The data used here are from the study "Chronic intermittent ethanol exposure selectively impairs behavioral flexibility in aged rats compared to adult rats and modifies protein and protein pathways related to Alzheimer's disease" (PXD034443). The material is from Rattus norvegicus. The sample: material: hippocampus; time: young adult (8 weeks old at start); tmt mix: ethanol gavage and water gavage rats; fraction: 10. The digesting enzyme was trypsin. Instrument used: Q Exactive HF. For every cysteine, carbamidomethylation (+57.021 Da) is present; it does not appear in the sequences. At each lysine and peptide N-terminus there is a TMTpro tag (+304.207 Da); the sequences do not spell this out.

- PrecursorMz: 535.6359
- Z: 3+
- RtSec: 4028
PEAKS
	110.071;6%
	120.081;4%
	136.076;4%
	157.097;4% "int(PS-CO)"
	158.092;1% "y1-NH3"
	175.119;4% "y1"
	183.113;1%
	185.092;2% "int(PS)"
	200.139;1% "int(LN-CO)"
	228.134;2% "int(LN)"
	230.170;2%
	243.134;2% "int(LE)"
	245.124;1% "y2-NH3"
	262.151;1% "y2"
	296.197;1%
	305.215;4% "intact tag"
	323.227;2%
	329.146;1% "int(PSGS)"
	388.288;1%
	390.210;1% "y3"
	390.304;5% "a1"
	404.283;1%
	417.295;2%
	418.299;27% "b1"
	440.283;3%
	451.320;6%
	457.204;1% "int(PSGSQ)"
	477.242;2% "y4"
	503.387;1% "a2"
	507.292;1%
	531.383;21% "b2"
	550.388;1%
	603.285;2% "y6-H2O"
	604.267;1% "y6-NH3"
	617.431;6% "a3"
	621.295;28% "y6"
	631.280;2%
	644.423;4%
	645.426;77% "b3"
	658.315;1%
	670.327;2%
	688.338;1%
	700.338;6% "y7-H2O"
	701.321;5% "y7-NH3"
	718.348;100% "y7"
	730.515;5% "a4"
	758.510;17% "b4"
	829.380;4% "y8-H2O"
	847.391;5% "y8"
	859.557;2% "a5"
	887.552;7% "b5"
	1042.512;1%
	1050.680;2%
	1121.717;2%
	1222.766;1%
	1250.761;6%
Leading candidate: LLNLEPSGSQSR
Confidence: secure
PTMs: only the fixed ones | Precursor error: +0.3 ppm | Bond coverage: 10 of 11 | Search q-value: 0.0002 | From protein: ATP-dependent RNA helicase SUPV3L1, mitochondrial (Supv3l1, Q5EBA1) | Protein positions: 685-696 | Taxon: Rattus norvegicus | Order taken from the database: S7-G8